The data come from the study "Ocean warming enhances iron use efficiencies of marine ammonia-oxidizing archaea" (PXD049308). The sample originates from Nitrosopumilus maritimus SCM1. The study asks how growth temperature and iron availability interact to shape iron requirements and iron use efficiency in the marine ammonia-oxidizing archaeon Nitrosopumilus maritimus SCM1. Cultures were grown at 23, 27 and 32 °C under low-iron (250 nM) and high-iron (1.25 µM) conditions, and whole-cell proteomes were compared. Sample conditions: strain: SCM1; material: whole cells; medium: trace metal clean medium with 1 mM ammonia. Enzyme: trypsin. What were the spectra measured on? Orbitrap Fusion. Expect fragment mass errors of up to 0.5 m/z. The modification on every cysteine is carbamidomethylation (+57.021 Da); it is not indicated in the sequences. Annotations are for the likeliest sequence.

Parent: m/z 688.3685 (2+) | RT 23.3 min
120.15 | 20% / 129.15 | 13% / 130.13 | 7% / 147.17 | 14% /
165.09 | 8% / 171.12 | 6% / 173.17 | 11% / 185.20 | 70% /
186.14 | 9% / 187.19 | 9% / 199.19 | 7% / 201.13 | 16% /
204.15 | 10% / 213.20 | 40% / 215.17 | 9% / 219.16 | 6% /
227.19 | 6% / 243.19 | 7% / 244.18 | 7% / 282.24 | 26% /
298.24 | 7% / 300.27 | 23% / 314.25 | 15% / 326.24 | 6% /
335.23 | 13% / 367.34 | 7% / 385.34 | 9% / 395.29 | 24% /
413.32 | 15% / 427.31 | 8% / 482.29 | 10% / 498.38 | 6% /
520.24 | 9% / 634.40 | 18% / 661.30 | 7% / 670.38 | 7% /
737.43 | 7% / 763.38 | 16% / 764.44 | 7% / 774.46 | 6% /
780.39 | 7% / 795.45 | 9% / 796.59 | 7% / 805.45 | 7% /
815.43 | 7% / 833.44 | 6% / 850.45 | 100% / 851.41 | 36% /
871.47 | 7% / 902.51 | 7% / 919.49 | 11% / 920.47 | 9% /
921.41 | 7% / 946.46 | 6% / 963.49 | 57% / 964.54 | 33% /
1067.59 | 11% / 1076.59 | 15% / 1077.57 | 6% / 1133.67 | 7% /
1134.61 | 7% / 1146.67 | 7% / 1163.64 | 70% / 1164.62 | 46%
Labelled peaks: y1 = 147.17 | y2 = 204.15 | y3 = 335.23 | y5 = 520.24 | y6 = 634.40 | y7 = 763.38 | y8 = 850.45 | y9 = 963.49 | y9++ = 482.29 | y10 = 1076.59 | y11 = 1163.64 | b2 = 213.20 | b3 = 300.27 | b4 = 413.32 | y1-H2O = 129.15 | y8-NH3 = 833.44 | y9-NH3 = 946.46 | y11-NH3 = 1146.67 | b3-H2O = 282.24 | b4-H2O = 395.29 | a2 = 185.20 | a4 = 385.34 | a5 = 498.38 | y7 iso1 = 764.44 | y8 iso1 = 851.41 | y9 iso1 = 964.54 | y10 iso1 = 1077.57 | y11 iso1 = 1164.62
Proposed sequence: LVSLISENGQMGK [near certain]
PTMs: none; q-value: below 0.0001; Source protein: Amidophosphoribosyltransferase (purF, A9A5G6); Location: 146-158; Stretches of unproven order: L1-V2, G9-Q10